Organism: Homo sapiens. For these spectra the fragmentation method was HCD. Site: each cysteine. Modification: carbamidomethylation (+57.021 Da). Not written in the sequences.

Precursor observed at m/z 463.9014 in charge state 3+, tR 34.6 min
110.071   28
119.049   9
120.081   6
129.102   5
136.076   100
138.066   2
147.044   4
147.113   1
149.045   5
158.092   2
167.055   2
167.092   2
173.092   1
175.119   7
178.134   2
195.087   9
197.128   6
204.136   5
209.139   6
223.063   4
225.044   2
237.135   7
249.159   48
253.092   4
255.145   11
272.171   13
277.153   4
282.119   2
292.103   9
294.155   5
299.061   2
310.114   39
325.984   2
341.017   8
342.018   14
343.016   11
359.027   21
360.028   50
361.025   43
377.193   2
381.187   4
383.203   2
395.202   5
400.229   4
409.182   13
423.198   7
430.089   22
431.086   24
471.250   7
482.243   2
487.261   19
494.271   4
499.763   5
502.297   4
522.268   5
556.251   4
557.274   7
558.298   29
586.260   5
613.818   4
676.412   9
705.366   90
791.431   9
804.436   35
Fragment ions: 175.12 -> y1 +R, 272.17 -> y2 +P, 400.23 -> y3 +Q, 487.26 -> y4 +S, 558.30 -> y5 +A, 705.37 -> y6 +F, 804.44 -> y7 +V, 471.25 -> y8(2+) +H, 499.76 -> y9(2+) +G, 557.27 -> y10(2+) +D, 613.82 -> y11(2+) +L, 277.15 -> b2 +YL, 586.26 -> b5 +DGH, 158.09 -> y1-NH3, 255.15 -> y2-NH3, 383.20 -> y3-NH3, 249.16 -> a2, 167.09 -> int. GH-CO, 195.09 -> int. GH, 209.14 -> int. HV-CO, 237.14 -> int. HV, 294.16 -> int. GHV, 310.11 -> int. DGH, 409.18 -> int. DGHV, 423.20 -> int. LDGH, 110.07 -> imm(H), 120.08 -> imm(F), 136.08 -> imm(Y)
Suggested sequence: YLDGHVFASQPR
Confidence in the match: 0.99
Theoretical neutral mass: 1388.6837 Da